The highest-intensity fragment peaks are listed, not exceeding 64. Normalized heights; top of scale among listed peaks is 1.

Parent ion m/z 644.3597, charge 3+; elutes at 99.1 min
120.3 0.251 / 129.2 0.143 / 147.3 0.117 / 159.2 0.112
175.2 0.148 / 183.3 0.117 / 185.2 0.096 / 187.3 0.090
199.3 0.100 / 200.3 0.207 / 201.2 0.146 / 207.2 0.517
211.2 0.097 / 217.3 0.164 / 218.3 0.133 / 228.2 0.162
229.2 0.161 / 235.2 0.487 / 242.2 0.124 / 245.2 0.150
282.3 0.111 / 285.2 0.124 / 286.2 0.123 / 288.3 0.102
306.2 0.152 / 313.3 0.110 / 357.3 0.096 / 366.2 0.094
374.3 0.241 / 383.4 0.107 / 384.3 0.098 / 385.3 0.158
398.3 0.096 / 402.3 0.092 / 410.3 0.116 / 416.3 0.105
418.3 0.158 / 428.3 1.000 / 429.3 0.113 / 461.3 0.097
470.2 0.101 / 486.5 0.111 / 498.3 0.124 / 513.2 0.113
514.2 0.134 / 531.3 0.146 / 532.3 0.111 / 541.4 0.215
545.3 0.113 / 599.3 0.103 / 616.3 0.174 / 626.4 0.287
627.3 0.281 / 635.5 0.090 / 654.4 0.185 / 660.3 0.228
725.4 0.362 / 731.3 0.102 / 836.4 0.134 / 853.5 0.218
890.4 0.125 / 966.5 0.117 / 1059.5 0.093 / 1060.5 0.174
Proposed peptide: SFAPFESAQIQALIPLAK (99%)
PTMs: none
Formula: C91H143N21O25
Calculated mass: 1930.0564 Da
Order not shown by the fragments: S1-F2, P4-Q9, P15-A17
Fragment matches:
* 147.3 = y_1 +K
* 428.3 = y_4 +PLA
* 541.4 = y_5 +I
* 654.4 = y_6 +L
* 725.4 = y_7 +A
* 853.5 = y_8 +Q
* 966.5 = y_9 +I
* 235.2 = b_2 +SF
* 306.2 = b_3 +A
* 313.3 = y_3-H2O
* 385.3 = b_4-H2O
* 207.2 = a_2
* 120.3 = Imm-F
* 429.3 = y_4 isotope

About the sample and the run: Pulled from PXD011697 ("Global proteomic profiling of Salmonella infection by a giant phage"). Sampled organism(s): Salmonella phage SPN3US. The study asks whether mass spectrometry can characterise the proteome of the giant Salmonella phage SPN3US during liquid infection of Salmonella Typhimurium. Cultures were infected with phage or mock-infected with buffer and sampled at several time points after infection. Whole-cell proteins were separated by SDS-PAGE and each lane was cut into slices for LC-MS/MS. Sample details: material: cells; medium: M9CA medium with glucose. enzyme=trypsin. Spectra were acquired on Orbitrap Fusion Lumos. Low-resolution MS/MS; allow 0.5 m/z on fragment masses.